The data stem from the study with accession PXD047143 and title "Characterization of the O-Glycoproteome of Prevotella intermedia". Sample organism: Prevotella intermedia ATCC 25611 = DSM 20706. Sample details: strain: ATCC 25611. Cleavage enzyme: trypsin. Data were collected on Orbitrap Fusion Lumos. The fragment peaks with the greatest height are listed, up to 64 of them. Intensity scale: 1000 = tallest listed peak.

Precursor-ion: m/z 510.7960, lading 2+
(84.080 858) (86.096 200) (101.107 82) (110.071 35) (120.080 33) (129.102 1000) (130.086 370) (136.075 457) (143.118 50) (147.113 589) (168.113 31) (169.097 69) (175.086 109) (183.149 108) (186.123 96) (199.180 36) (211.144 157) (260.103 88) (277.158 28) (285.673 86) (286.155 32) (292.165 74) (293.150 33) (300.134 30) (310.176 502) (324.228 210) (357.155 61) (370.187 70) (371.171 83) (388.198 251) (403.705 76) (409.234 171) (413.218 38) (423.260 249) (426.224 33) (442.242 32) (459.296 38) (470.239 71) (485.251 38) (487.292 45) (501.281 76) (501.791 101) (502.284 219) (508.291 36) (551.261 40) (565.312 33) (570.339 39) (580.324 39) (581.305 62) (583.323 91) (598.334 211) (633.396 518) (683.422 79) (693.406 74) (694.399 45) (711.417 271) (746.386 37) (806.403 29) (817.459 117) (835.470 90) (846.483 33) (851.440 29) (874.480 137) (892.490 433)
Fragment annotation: 84.08 = Imm-K-NH3, 86.10 = Imm-L/I, 101.11 = a1, 129.10 = y1-H2O, 130.09 = y1-NH3, 136.08 = Imm-Y, 147.11 = y1, 168.11 = b2-H2O, 169.10 = b2-NH3, 183.15 = int. PI-CO, 186.12 = b2, 211.14 = int. PI, 260.10 = int. GW(+15.99), 292.17 = y2-H2O, 293.15 = y2-NH3, 300.13 = int. W(+15.99)P, 310.18 = y2, 324.23 = int. PIL, 357.16 = int. GW(+15.99)P, 370.19 = b3-H2O, 371.17 = b3-NH3, 388.20 = b3, 413.22 = int. W(+15.99)PI, 423.26 = y3, 470.24 = int. GW(+15.99)PI, 485.25 = b4, 487.29 = int. PILY, 501.79 = p-H2O²⁺, 502.28 = p-NH3²⁺, 570.34 = a5, 580.32 = b5-H2O, 581.31 = b5-NH3, 598.33 = b5, 633.40 = y5, 683.42 = a6, 693.41 = b6-H2O, 711.42 = b6, 835.47 = y6, 846.48 = a7, 874.48 = b7, 892.49 = y7
Suggested sequence: KGW(+15.99)PILYK - 90%
Mods: oxidation on W3; Elemental formula: C51H77N11O11; Monoisotopic mass: 1019.5804 Da; Precursor error: -2.9 ppm; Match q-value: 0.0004; Stretches of unproven order: none